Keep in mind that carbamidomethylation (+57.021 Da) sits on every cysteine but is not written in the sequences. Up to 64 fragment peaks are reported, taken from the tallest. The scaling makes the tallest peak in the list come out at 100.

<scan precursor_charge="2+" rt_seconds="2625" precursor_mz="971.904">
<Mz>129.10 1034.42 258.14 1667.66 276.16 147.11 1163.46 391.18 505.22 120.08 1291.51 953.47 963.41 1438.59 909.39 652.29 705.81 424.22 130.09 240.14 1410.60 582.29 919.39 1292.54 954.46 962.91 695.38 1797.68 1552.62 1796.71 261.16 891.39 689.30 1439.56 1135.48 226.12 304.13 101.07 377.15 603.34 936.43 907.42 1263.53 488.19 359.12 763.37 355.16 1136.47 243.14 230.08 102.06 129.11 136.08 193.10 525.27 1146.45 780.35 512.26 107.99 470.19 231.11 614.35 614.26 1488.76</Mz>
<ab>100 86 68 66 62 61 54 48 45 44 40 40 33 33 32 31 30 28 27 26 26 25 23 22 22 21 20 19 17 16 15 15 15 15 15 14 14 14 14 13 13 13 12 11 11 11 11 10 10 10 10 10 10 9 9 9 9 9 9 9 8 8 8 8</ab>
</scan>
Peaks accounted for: {"147.11": "y(1)", "276.16": "y(2)", "391.18": "y(3)", "505.22": "y(4)", "652.29": "y(5)", "780.35": "y(6)", "909.39": "y(7)", "1410.60": "y(11)", "705.81": "y(11)^2", "304.13": "b(2)", "689.30": "b(5)", "919.39": "b(7)", "1034.42": "b(8)", "1163.46": "b(9)", "1291.51": "b(10)", "1438.59": "b(11)", "1552.62": "b(12)", "1667.66": "b(13)", "1796.71": "b(14)", "129.10": "y(1)-18", "130.09": "y(1)-17", "258.14": "y(2)-18", "488.19": "y(4)-17", "891.39": "y(7)-18", "1146.45": "b(9)-17", "1263.53": "a(10)", "962.91": "p-18^2", "963.41": "p-17^2", "230.08": "int(ND)", "377.15": "int(FND)", "101.07": "Q immonium", "102.06": "E immonium", "120.08": "F immonium"}
Plausible peptides:
* [Formyl]-FQNDRTEDEQFNDEK	probable
Chemical formula: C80H115N23O34 | Monoisotopic mass: 1941.7977 Da | Order taken from the database: F1-Q2, N3-D4, T6-E7

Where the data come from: The sample comes from Homo sapiens. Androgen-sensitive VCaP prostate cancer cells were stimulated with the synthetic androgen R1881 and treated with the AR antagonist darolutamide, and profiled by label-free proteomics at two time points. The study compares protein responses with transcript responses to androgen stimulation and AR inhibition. Experimental condition: strain: VCaP; material: prostate cancer cell line. Digestion: trypsin. The peptide ions were fragmented by HCD; the mass spectrometer was Q Exactive Plus.